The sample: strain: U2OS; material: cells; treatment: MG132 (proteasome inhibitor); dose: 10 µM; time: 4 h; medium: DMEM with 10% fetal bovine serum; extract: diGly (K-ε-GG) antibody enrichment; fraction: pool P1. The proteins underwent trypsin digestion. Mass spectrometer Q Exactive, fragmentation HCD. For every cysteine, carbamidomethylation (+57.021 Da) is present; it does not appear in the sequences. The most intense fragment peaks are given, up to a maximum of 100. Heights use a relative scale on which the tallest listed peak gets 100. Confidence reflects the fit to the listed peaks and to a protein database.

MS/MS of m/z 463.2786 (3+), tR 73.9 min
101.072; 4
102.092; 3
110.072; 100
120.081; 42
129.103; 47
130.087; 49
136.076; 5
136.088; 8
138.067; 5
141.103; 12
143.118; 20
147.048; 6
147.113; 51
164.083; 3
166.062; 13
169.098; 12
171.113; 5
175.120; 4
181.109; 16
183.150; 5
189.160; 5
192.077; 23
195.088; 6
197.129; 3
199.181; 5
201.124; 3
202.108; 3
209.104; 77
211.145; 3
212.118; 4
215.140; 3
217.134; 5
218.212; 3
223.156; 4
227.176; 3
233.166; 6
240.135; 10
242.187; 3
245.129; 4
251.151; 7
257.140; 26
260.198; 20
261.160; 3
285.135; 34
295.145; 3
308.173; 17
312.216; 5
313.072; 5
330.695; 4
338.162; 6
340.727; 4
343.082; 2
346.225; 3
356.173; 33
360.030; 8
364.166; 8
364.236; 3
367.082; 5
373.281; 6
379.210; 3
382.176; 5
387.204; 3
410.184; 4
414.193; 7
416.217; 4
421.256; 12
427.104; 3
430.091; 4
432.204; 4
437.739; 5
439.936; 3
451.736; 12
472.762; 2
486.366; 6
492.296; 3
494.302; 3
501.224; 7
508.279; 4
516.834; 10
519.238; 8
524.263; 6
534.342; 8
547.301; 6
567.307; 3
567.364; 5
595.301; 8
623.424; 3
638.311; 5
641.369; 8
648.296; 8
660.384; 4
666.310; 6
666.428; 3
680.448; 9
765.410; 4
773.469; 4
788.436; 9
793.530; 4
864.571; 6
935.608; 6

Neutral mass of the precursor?
The expression (m/z − 1.00728) × 3 evaluates to 1386.814 Da.

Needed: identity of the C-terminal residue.
Lysine [K].

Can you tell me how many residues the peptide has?
Length: 13 residues.

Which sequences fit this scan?
AHFPAALGHILIK
Confidence: 0.99

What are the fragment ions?
110.072 = immonium H | 120.081 = immonium F | 129.103 = y(1)-H2O | 130.087 = y(1)-NH3 | 141.103 = int(PA-CO) | 143.118 = int(LG-CO) | 147.113 = y(1) | 169.098 = int(PA) | 171.113 = int(LG) | 181.109 = a(2) | 195.088 = int(GH) | 199.181 = int(IL-CO) | 209.104 = b(2) | 217.134 = int(FP-CO) | 223.156 = int(HI-CO) | 227.176 = int(IL) | 240.135 = int(PAA) | 242.187 = y(2)-H2O | 245.129 = int(FP) | 251.151 = int(HI) | 260.198 = y(2) | 308.173 = int(LGH) | 312.216 = y(5)^2 | 338.162 = b(3)-H2O | 340.727 = y(6)^2 | 356.173 = b(3) | 364.236 = int(HIL) | 373.281 = y(3) | 379.210 = int(ALGH) | 387.204 = int(FPAA) | 421.256 = int(LGHI) | 451.736 = b(9)^2 | 486.366 = y(4) | 508.279 = b(10)^2 | 516.834 = y(10)^2 | 524.263 = b(5) | 547.301 = int(PAALGH) | 567.307 = a(6) | 595.301 = b(6) | 623.424 = y(5) | 680.448 = y(6) | 765.410 = b(8) | 793.530 = y(7) | 864.571 = y(8) | 935.608 = y(9)
Looks chimeric with: HFFSFLK, charge 2, m/z 463.25; its peaks: 285.135 = b(2) | 432.204 = b(3) | 494.302 = y(4) | 519.238 = b(4) | 641.369 = y(5) | 666.310 = b(5) | 788.436 = y(6)